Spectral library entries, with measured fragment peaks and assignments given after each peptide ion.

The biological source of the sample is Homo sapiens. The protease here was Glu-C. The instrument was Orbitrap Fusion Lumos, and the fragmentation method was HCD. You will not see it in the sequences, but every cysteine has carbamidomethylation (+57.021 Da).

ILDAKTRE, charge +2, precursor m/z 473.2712
-----
{84.044, 55} E-H2O immonium
{84.081, 56} K-NH3 immonium
{85.028, 5}
{86.096, 58} L/I immonium
{87.055, 3}
{101.071, 7}
{102.055, 55} E immonium
{110.071, 19}
{115.087, 7}
{120.081, 10}
{122.081, 17}
{127.087, 4}
{129.066, 6}
{129.102, 100}
{130.050, 25} y(1)-H2O
{131.081, 3}
{136.076, 10}
{141.102, 3}
{143.082, 5}
{143.118, 6}
{148.060, 56} y(1)
{157.134, 10}
{159.077, 4}
{169.097, 3}
{178.251, 23}
{178.261, 11}
{185.129, 18}
{186.124, 4}
{195.077, 4}
{195.113, 4}
{199.181, 16} a(2)
{200.139, 5}
{201.087, 3}
{207.113, 3}
{213.087, 5}
{214.119, 4}
{219.098, 6}
{226.118, 4}
{226.155, 4}
{227.103, 8}
{227.176, 4} b(2)
{231.098, 6}
{241.082, 20}
{245.114, 34}
{253.166, 5}
{256.166, 15}
{259.093, 15}
{270.193, 3}
{290.135, 6}
{302.675, 6} y(5)++
{304.915, 16}
{327.203, 5}
{352.114, 6}
{352.936, 34}
{360.188, 7} y(6)++
{368.157, 5}
{379.162, 4}
{384.206, 5}
{386.168, 3}
{388.165, 3}
{399.234, 4}
{405.211, 5} y(3)
{409.207, 3}
{416.730, 18} y(7)++
{448.728, 5}
{457.733, 4}
{458.236, 5}
{464.265, 3} precursor-H2O++
{467.289, 8}
{467.624, 4}
{470.278, 3}
{497.815, 4}
{499.746, 4}
{504.243, 3}
{506.328, 3}
{506.820, 6}
{513.250, 8}
{515.334, 5}
{522.256, 9}
{527.331, 3}
{533.306, 5} y(4)
{568.765, 5}
{569.262, 6}
{570.851, 10}
{572.331, 3}
{577.771, 9}
{580.847, 15}
{586.777, 6}
{604.342, 10} y(5)
{626.854, 3}
{632.314, 3}
{635.368, 4}
{636.381, 5}
{644.895, 19}
{719.369, 36} y(6)
{767.411, 3}
{785.419, 5}
{832.453, 6} y(7)
{896.448, 5}
{914.451, 4}
-----
Match confidence: 0.99

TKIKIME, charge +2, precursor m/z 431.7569
-----
{74.060, 6} a(1)
{84.044, 15} E-H2O immonium
{84.081, 38} K-NH3 immonium
{86.096, 20} L/I immonium
{101.071, 2}
{101.107, 1} K immonium
{102.055, 11} E immonium
{104.053, 6} M immonium
{110.071, 3}
{112.087, 2}
{115.087, 2}
{120.081, 3}
{127.087, 2}
{129.102, 100}
{130.050, 12} y(1)-H2O
{136.076, 4}
{141.102, 2}
{148.060, 32} y(1)
{155.081, 1}
{155.118, 3}
{169.097, 2}
{169.133, 4}
{171.113, 2}
{173.128, 2}
{178.255, 5}
{183.113, 1}
{183.149, 2}
{185.128, 2}
{185.165, 6}
{186.124, 1}
{195.113, 2}
{197.128, 3}
{197.165, 2}
{199.071, 1}
{200.139, 2}
{211.119, 1}
{212.139, 4} b(2)-H2O
{213.123, 1} b(2)-NH3
{213.160, 2}
{216.134, 1}
{217.082, 3}
{217.137, 3}
{226.155, 2}
{230.150, 8} b(2)
{235.092, 4}
{242.186, 9}
{244.129, 2}
{245.132, 5}
{257.198, 2}
{266.496, 1}
{270.181, 5}
{276.157, 2}
{279.101, 6} y(2)
{283.705, 2} b(5)-H2O++
{320.232, 4}
{325.224, 4} b(3)-H2O
{334.229, 2}
{337.260, 2}
{343.234, 3} b(3)
{355.270, 7} int(IKI)
{361.026, 1}
{362.026, 4}
{372.720, 3} y(6)-NH3++
{373.225, 3} int(KIM)
{377.203, 1}
{381.233, 4} y(6)++
{392.185, 2} y(3)
{401.222, 5}
{410.312, 2}
{412.145, 2}
{427.243, 2}
{427.492, 2}
{471.268, 2}
{486.310, 3} int(IKIM)
{488.280, 1}
{497.783, 3}
{499.289, 2}
{520.281, 6} y(4)
{530.258, 2}
{537.233, 1}
{555.001, 1}
{560.676, 2}
{566.403, 3} b(5)-H2O
{584.013, 2}
{584.347, 3}
{584.413, 2} b(5)
{587.343, 1}
{589.688, 2}
{593.348, 1}
{599.020, 1}
{599.352, 2}
{604.695, 2}
{620.315, 2}
{621.387, 2}
{621.721, 2}
{633.364, 16} y(5)
{636.043, 1}
{650.318, 4}
{715.454, 2} b(6)
{761.459, 2} y(6)
-----
Match confidence: 0.99